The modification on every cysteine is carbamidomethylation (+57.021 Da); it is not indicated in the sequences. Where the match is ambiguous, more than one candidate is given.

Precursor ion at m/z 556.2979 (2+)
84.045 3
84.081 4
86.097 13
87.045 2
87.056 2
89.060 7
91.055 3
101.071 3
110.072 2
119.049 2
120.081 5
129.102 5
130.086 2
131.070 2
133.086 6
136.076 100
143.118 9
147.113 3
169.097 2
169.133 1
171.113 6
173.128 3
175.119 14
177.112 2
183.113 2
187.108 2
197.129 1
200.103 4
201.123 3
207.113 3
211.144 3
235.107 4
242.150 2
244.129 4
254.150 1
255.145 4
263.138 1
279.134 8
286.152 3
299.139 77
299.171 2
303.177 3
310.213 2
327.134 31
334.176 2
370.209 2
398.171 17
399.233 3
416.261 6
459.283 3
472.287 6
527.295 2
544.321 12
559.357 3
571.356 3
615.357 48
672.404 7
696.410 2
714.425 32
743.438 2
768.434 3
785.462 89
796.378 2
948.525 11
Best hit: YYAVAQIQR [99%]
PTMs: none; Formula: C51H78N14O14; Precursor error: -0.9 ppm; Bond coverage: 8 of 8; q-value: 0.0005; Observed mass: 1110.581 Da; Stretches of unproven order: none
Assigned peaks: 136.076 Y immonium, 785.462 y7, 299.139 a2, 615.357 y5, 714.425 y6, 327.134 b2, 398.171 b3, 175.119 y1, 86.097 L/I immonium, 544.321 y4, 948.525 y8, 143.118 AV-CO internal, 171.113 AV internal, 416.261 y3, 235.107 YA internal, 200.103 AQ internal, 84.045 Q-NH3 immonium, 303.177 y2, 399.233 y3-NH3, 768.434 y7-NH3, 101.071 Q immonium, 207.113 YA-CO internal, 286.152 y2-NH3, 527.295 y4-NH3, 299.171 VAQ internal, 242.150 QI internal, 334.176 YAV internal, 370.209 QIQ internal

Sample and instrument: Protease: trypsin. Note that the instrument was Q Exactive. Note that fragments of known charge are reported as if singly charged.